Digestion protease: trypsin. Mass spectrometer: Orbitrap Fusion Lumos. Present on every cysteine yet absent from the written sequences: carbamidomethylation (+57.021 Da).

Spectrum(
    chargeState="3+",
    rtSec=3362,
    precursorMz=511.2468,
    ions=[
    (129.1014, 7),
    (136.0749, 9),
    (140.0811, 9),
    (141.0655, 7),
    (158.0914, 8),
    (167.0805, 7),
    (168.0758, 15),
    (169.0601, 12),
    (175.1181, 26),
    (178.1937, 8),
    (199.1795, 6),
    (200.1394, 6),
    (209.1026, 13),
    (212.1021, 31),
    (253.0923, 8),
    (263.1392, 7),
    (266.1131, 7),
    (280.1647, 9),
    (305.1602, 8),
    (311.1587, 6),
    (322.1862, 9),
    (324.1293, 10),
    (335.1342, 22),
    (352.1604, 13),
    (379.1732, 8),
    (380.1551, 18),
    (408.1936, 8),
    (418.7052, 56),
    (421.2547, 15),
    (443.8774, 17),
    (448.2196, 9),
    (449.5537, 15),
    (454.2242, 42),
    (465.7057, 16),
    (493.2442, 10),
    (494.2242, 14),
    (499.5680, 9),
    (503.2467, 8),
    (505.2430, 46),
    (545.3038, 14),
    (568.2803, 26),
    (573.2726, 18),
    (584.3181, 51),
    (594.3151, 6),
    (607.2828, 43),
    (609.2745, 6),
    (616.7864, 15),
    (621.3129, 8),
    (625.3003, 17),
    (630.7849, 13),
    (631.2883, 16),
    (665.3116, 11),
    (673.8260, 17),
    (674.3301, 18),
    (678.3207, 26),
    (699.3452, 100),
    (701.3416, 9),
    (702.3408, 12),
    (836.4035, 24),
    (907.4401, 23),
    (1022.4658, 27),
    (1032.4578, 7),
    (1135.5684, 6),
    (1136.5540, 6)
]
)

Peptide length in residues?
Number of residues: 13.

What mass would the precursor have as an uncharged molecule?
1530.719 Da [(m/z − 1.00728) × 3].

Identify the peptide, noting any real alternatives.
QGPNIDAHDYVFR, probability 99%

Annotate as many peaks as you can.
[(136.07, "Y immonium"), (158.09, "a2"), (168.08, "b2-H2O"), (169.06, "b2-NH3"), (175.12, "y1"), (209.10, "internal-AH"), (212.10, "internal-PN"), (253.09, "internal-HD"), (263.14, "internal-YV"), (266.11, "b3-NH3"), (305.16, "y2-NH3"), (322.19, "y2"), (324.13, "internal-DAH"), (379.17, "b4-H2O"), (380.16, "b4-NH3"), (408.19, "b8-H2O++"), (418.71, "y6++"), (421.25, "y3"), (449.55, "y11+++"), (454.22, "y7++"), (465.71, "b9-H2O++"), (493.24, "b5-NH3"), (505.24, "precursor-H2O+++"), (568.28, "y9++"), (584.32, "y4"), (607.28, "b6-H2O"), (616.79, "y10-NH3++"), (665.31, "y11-NH3++"), (673.83, "y11++"), (674.33, "y11++ isotope"), (678.32, "b7-H2O"), (699.35, "y5"), (702.34, "y12++"), (836.40, "y6"), (907.44, "y7"), (1022.47, "y8")]